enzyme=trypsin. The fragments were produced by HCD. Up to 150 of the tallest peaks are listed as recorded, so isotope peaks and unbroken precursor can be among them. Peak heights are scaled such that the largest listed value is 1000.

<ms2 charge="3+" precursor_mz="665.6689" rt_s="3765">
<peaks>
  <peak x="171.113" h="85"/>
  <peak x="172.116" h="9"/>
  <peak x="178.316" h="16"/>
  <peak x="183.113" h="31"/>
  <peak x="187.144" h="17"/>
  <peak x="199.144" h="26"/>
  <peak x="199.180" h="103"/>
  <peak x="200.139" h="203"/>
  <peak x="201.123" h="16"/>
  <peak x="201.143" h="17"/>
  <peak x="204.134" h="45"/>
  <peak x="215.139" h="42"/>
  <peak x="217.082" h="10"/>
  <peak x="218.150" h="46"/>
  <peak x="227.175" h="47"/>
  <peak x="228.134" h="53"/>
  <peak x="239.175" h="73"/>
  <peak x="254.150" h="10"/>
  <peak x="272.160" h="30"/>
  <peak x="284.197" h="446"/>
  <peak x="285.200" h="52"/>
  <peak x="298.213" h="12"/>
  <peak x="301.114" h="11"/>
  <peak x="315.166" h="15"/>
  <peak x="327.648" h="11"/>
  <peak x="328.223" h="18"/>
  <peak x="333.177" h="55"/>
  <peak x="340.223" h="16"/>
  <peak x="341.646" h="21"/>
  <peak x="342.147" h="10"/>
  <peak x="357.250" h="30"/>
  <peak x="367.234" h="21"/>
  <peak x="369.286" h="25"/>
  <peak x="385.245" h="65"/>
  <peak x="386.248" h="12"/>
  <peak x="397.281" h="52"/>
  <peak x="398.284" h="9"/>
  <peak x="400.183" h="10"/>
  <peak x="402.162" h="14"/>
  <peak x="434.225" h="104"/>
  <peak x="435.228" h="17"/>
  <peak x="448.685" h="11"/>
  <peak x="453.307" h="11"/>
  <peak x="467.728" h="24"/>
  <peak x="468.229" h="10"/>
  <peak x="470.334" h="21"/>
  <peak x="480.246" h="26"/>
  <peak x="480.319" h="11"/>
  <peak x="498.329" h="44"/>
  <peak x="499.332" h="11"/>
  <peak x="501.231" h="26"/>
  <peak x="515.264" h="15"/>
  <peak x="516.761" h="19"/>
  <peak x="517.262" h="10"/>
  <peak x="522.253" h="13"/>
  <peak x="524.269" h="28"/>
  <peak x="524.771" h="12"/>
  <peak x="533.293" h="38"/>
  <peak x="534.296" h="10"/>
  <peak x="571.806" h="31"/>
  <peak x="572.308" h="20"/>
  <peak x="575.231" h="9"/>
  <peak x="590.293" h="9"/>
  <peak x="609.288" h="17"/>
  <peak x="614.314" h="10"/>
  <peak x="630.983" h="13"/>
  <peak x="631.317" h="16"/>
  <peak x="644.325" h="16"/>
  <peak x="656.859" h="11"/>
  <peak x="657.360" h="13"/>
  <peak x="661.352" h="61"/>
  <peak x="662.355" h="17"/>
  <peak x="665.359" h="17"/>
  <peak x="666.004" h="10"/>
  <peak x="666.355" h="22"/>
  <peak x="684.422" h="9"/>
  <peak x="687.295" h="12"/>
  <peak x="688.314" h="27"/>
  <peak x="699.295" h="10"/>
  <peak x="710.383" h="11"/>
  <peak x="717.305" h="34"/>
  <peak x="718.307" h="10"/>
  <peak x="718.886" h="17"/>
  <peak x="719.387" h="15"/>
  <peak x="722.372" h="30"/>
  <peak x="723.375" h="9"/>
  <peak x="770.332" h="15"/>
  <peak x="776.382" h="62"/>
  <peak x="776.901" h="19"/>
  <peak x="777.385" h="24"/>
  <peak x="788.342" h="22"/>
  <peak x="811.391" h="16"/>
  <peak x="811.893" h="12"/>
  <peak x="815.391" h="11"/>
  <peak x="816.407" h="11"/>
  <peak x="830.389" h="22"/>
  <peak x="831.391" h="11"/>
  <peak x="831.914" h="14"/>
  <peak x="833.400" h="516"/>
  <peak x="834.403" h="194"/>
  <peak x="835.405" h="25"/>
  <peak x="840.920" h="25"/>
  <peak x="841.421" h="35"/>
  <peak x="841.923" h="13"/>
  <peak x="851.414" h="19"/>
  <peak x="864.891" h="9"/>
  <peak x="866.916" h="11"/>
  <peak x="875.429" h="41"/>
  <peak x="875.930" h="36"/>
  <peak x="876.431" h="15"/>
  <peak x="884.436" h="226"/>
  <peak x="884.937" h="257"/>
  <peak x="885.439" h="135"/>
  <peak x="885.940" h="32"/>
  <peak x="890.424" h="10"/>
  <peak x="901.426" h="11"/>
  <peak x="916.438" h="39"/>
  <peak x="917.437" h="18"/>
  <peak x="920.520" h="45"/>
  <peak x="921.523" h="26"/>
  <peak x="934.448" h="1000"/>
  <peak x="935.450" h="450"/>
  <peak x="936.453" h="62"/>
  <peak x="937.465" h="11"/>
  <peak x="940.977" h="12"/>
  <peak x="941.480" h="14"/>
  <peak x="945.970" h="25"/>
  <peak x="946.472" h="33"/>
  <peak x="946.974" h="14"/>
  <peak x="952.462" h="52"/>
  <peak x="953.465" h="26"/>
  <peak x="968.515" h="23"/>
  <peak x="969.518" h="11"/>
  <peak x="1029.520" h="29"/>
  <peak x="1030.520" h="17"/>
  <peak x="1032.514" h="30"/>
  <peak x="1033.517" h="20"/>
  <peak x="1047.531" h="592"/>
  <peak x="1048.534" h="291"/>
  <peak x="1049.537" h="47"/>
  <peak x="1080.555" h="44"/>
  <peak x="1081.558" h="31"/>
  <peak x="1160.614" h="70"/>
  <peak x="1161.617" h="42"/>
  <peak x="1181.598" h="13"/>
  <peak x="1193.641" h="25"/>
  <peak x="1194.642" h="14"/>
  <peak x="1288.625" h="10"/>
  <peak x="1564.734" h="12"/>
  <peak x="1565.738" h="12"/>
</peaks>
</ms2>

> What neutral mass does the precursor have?
1993.985 Da, i.e. (m/z − 1.00728) × 3.

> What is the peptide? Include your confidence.
* NLSEDDKLKTELEFEGK, 99%

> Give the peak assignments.
204.134 y2+, 333.177 y3+, 480.246 y4+, 609.288 y5+, 722.372 y6+, 851.414 y7+, 952.462 y8+, 1080.555 y9+, 1193.641 y10+, 718.886 y12++, 840.920 y14++, 884.436 y15++, 940.977 y16++, 228.134 b2+, 315.166 b3+, 831.914 b14++, 833.400 y7-H2O+, 934.448 y8-H2O+, 467.728 y8-H2O++, 875.429 y15-H2O++, 916.438 b16-NH3++, 200.139 a2+, 183.113 LS-H2O internal, 201.123 LS internal, 217.082 SE internal, 201.143 a2+ 13C, 468.229 y8-H2O++ 13C, 719.387 y12++ 13C, 723.375 y6+ 13C, 834.403 y7-H2O+ 13C, 835.405 y7-H2O+ 13C2, 841.421 y14++ 13C, 841.923 y14++ 13C2, 875.930 y15-H2O++ 13C, 876.431 y15-H2O++ 13C2, 884.937 y15++ 13C, 885.439 y15++ 13C2, 885.940 y15++ 13C3, 935.450 y8-H2O+ 13C, 936.453 y8-H2O+ 13C2, 937.465 y8-H2O+ 13C3, 941.480 y16++ 13C, 953.465 y8+ 13C, 1081.558 y9+ 13C, 1194.642 y10+ 13C
Probable co-eluting peptide: GLIITGDQVTDAK (2+, m/z 665.86): 171.113 b2+, 218.150 y2+, 284.197 b3+, 397.281 b4+, 434.225 y4+, 498.329 b5+, 533.293 y5+, 661.352 y6+, 776.382 y7+, 1047.531 y10+, 1160.614 y11+